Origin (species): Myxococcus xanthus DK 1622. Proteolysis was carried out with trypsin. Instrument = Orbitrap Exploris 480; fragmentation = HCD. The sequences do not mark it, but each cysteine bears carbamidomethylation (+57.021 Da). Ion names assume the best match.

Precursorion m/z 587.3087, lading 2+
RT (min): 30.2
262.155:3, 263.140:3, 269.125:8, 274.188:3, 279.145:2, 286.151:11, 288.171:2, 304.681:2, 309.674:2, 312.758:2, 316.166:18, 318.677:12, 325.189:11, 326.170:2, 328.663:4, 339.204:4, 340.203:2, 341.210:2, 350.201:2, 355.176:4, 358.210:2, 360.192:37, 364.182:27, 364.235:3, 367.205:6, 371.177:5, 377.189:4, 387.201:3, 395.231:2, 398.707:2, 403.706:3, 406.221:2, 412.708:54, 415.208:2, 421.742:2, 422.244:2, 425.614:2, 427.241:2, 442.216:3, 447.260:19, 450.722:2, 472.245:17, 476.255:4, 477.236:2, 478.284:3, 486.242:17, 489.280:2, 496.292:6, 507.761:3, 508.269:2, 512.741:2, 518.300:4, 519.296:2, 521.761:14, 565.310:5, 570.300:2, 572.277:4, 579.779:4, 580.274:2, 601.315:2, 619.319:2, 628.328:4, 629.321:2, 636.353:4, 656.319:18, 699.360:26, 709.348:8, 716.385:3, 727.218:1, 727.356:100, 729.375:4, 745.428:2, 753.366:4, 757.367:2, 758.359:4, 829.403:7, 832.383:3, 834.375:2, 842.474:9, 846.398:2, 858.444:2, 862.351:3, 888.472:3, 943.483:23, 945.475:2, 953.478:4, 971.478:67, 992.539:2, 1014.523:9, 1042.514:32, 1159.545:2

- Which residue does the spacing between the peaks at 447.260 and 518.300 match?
  Here the gap is 71.040, a match for alanine (A) with its residue mass of 71.037.

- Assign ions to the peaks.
  y4: 447.260
y5: 518.300
y8: 888.472
b2: 286.151
b4: 496.292
b5: 656.319
b5++: 328.663
b6: 727.356
b6++: 364.182
b7++: 412.708
b8: 971.478
b8++: 486.242
b9: 1042.514
b9++: 521.761
b2-NH3: 269.125
b6-H2O: 709.348
b6-H2O++: 355.176
b7-H2O++: 403.706
b8-H2O++: 477.236
a5: 628.328
a6: 699.360
a8: 943.483
a9: 1014.523
internal APF: 316.166
internal PLC: 371.177
internal APFA: 387.201

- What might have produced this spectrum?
  ERPLCAPFAL (secure)

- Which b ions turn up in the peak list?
  b2, b4, b5, b6, b7, b8 and b9.